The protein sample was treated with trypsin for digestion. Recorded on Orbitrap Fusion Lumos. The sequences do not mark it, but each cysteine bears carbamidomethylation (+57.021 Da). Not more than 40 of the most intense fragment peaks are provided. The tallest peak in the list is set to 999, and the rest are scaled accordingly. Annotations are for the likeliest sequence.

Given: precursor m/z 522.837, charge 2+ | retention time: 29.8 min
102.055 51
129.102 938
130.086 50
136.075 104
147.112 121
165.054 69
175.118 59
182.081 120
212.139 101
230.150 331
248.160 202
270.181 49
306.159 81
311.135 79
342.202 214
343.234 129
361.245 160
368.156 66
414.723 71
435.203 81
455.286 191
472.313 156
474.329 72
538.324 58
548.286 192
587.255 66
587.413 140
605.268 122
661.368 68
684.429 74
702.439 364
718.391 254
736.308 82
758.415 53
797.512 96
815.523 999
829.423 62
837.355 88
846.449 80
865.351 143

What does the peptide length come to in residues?
It contains 9 residues.

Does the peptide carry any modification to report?
No reportable modification.

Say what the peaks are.
129.102 y1-H2O
130.086 y1-NH3
147.112 y1
212.139 b2-H2O
230.150 b2
248.160 y2
342.202 int(IDL)
343.234 b3
361.245 y3
455.286 int(IDLL)
472.313 y8++
474.329 y4
587.413 y5
684.429 b6
702.439 y6
797.512 b7
815.523 y7

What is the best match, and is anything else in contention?
TKIDLLLTK
Confidence in the match: 0.99